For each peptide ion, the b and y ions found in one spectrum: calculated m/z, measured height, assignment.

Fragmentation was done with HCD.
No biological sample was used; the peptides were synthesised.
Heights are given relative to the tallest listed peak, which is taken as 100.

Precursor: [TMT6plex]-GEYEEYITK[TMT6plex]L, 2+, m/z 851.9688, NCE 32
786.422,100% [b9++];
1000.446,48% [b6+];
416.234,44% [b2+];
590.407,43% [y3+];
837.383,42% [b5+];
708.340,34% [b4+];
1113.530,34% [b7+];
866.555,29% [y5+];
489.360,23% [y2+];
995.597,23% [y6+];
703.492,20% [y4+];
1214.578,17% [b8+];
1287.703,17% [y8+];
579.298,14% [b3+];
287.192,12% [b1+];
1124.640,10% [y7+];
1416.746,4% [y9+]

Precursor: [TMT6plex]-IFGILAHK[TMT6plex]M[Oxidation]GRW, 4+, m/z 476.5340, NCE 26
565.808,100% [y7++];
660.428,82% [b4+];
530.290,76% [y6++];
547.344,76% [b3+];
622.350,47% [y8++];
415.236,35% [y8+++];
461.760,35% [y5++];
353.862,29% [y6+++];
773.512,24% [b5+];
377.541,18% [y7+++];
446.960,18% [b8+++];
491.308,12% [b7++];
844.549,12% [b6+];
343.254,6% [b1+];
490.323,6% [b2+];
565.255,6% [y4+]

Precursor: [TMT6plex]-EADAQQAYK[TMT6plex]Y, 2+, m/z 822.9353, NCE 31
545.277,100% [b3+];
1100.594,84% [y7+];
732.398,72% [b9++];
943.468,50% [b7+];
872.431,47% [b6+];
744.373,44% [b5+];
702.402,42% [y3+];
539.339,38% [y2+];
773.440,35% [y4+];
359.213,34% [b1+];
901.498,32% [y5+];
1106.532,29% [b8+];
1286.658,28% [y9+];
1215.621,24% [y8+];
616.314,20% [b4+];
1029.557,19% [y6+];
430.250,16% [b2+]

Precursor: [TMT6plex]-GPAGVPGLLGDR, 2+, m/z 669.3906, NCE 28
175.119,100% [y1+];
611.371,71% [b5+];
287.192,54% [b1+];
727.410,32% [y7+];
1163.662,30% [b11+];
1051.589,19% [y11+];
512.303,14% [b4+];
878.530,10% [b8+];
455.282,9% [b3+];
991.614,8% [b9+];
883.500,7% [y9+];
765.446,6% [b7+];
347.167,5% [y3+];
460.251,4% [y4+];
384.244,3% [b2+];
526.298,3% [y11++];
826.478,3% [y8+];
573.336,2% [y5+];
630.357,2% [y6+];
954.537,2% [y10+];
1048.635,2% [b10+];
290.146,1% [y2+]

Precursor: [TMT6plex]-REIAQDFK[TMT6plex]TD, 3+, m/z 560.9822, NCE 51
471.764,100% [b6++];
942.521,89% [b6+];
386.271,64% [b1+];
258.161,63% [b2++];
515.314,53% [b2+];
193.639,51% [b1++];
699.435,45% [b4+];
592.350,38% [y3+];
414.250,34% [b5++];
827.494,27% [b5+];
628.398,26% [b3+];
739.419,26% [y4+];
1089.589,16% [b7+];
314.703,14% [b3++];
235.092,12% [y2+];
134.045,11% [y1+];
350.221,11% [b4++];
854.446,7% [y5+]

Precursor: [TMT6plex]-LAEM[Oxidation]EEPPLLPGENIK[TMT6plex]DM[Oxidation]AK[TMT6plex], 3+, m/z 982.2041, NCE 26
999.079,100% [y14++];
788.942,99% [y10++];
948.455,76% [b6+];
594.348,26% [y3+];
647.384,22% [y7++];
1176.132,21% [b17++];
1368.728,21% [b10+];
819.412,18% [b5+];
950.553,16% [y13++];
343.254,15% [b1+];
543.334,15% [b3+];
845.484,12% [y11++];
376.276,10% [y1+];
1063.600,9% [y15++];
1128.121,9% [y16++];
1576.877,9% [y10+];
414.291,7% [b2+];
590.362,7% [y6++];
709.375,7% [y4+];
1255.644,7% [b9+];
690.369,6% [b4+];
1118.619,6% [b16++];
1201.639,6% [y17++];
533.820,4% [y5++];
1066.633,4% [y5+];
1301.679,4% [y19++]

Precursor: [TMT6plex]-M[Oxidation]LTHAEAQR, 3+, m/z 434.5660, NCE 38
574.294,100% [y5+];
503.257,50% [y4+];
374.215,38% [y3+];
175.119,33% [y1+];
356.180,30% [y6++];
377.206,22% [b1+];
591.337,22% [b3+];
711.353,17% [y6+];
490.290,14% [b2+];
364.702,11% [b4++];
303.178,4% [y2+];
406.704,4% [y7++];
812.401,4% [y7+];
464.742,3% [b6++]

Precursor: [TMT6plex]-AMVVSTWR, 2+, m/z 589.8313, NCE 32
175.119,100% [y1+];
818.464,63% [b6+];
630.385,62% [b4+];
531.316,59% [b3+];
878.455,53% [y7+];
301.207,47% [b1+];
717.417,47% [b5+];
432.248,38% [b2+];
747.415,27% [y6+];
648.346,24% [y5+];
1004.544,15% [b7+];
549.278,14% [y4+];
361.198,13% [y2+];
462.246,5% [y3+]

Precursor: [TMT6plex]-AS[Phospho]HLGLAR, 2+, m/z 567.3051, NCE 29
175.119,100% [y1+];
666.405,84% [y6+];
416.262,61% [y4+];
301.207,37% [b1+];
468.206,36% [b2+];
529.346,25% [y5+];
246.156,22% [y2+];
718.349,22% [b4+];
959.491,18% [b7+];
388.189,12% [b5++];
480.249,12% [b7++];
888.454,11% [b6+];
444.731,8% [b6++];
359.240,6% [y3+];
775.370,5% [b5+];
605.265,4% [b3+];
833.403,4% [y7+]

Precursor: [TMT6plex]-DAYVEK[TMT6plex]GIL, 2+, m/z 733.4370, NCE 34
667.890,100% [b8++];
611.348,81% [b7++];
345.197,67% [b1+];
582.837,53% [b6++];
579.298,47% [b3+];
416.234,37% [b2+];
678.366,34% [b4+];
807.409,33% [b5+];
659.465,32% [y4+];
788.508,25% [y5+];
887.576,23% [y6+];
1121.677,22% [y8+];
1050.640,16% [y7+]

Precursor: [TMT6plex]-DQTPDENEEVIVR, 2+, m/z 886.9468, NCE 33
1199.590,100% [y10+];
574.303,98% [b3+];
345.197,85% [b1+];
987.511,78% [y8+];
786.383,66% [b5+];
175.119,65% [y1+];
473.256,65% [b2+];
486.340,42% [y4+];
1287.554,41% [b9+];
915.426,30% [b6+];
858.468,29% [y7+];
615.382,28% [y5+];
1428.697,27% [y12+];
1300.638,24% [y11+];
1386.622,23% [b10+];
1158.511,21% [b8+];
1029.469,16% [b7+];
274.187,12% [y2+];
1598.775,12% [b12+];
387.271,11% [y3+];
1499.706,11% [b11+];
1102.537,9% [y9+];
744.425,6% [y6+];
600.299,4% [y10++]